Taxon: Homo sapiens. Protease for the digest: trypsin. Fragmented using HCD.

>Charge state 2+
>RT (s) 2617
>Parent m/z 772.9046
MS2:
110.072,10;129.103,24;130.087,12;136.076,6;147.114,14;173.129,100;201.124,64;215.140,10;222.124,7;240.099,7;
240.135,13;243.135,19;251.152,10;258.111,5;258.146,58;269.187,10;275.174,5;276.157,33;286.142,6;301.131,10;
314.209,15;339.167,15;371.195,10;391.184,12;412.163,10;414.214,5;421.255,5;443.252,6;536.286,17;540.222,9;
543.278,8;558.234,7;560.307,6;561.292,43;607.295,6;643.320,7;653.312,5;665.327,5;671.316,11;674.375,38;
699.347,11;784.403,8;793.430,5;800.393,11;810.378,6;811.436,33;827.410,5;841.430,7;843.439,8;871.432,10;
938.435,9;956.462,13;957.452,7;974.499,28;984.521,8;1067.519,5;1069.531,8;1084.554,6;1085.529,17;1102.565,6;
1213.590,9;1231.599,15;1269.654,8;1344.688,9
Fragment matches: 173.129 a2; 201.124 b2; 258.146 y2-18; 561.292 y5; 674.375 y6; 811.436 y7; 276.157 y2; 974.499 y8; 129.103 y1-18; 243.135 int. LE; 1085.529 y9-17; 1231.599 y10; 314.209 b3; 147.114 y1; 130.087 y1-17; 391.184 y3; 871.432 b7; 110.072 imm. H; 251.152 int. HL; 215.140 int. LE-28; 371.195 int. LEQ; 301.131 int. YH; 1213.590 y10-18; 1344.688 y11; 543.278 y5-18; 1269.654 b11; 843.439 a7; 984.521 b8; 240.099 int. EQ-18; 558.234 int. EQYH; 1084.554 y9-18; 607.295 y10-18^2; 1102.565 y9; 286.142 int. GLD; 443.252 b4; 136.076 imm. Y; 258.111 int. EQ; 421.255 int. HLGL; 414.214 int. YHL; 793.430 y7-18
Ranking:
1) SLLEQYHLGLDQ(deam)K (confidence 99%)
Modifications: deamidation on Q12
Molecular formula: C69H109N17O23
Explained intensity: 77%
Measured neutral mass: 1543.795 Da
Order not fixed by the main ion series: S1-L2, G9-L10